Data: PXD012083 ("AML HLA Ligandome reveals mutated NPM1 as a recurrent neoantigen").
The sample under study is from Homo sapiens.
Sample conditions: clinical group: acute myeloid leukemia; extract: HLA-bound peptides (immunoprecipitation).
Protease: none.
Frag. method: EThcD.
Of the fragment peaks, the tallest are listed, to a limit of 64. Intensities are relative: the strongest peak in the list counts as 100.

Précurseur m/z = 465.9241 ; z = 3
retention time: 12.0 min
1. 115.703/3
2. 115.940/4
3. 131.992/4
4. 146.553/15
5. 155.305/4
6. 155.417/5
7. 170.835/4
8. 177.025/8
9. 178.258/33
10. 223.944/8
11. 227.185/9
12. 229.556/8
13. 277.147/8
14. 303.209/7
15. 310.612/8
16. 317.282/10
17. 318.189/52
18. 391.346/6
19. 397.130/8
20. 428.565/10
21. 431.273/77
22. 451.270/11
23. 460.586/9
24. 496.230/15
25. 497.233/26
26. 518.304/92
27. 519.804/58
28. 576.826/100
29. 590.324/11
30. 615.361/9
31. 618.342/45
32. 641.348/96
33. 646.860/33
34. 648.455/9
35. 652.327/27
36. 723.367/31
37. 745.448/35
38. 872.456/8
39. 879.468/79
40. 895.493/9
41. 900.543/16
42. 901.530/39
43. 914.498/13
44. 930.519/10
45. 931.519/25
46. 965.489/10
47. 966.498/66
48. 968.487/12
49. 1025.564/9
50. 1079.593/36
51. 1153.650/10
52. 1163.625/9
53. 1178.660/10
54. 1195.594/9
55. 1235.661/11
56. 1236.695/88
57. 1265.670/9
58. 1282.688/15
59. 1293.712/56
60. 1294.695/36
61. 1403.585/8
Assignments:
- y7, 895.493
- z4, 496.230
- z5 +R, 652.327
- z6 +A, 723.367
- z7 +R, 879.468
- z8 +S, 966.498
- z9 +I, 1079.593
- z10 +R, 1235.661
- z10^2+, 618.342
- z11^2+ +G, 646.860
- c3 +SGR, 318.189
- c4 +I, 431.273
- c5 +S, 518.304
- c7 +RA, 745.448
- c8 +R, 901.530
- c8^2+, 451.270
- c9^2+ +H, 519.804
- c10^2+ +N, 576.826
- c11^2+ +E, 641.348
- y8-NH3, 965.489
- z4+H, 497.233
- z10+H, 1236.695
- z11+H, 1293.712
Sequence: SGRISRARHNEL - 0.99
Modified residues: none; Precursor error: +1.0 ppm; Matched intensity: 73%; Source protein: Alpha-2-macroglobulin receptor-associated protein (LRPAP1, P30533); Protein's organism: Homo sapiens; Neutral mass: 1394.750 Da; Order taken from the database: none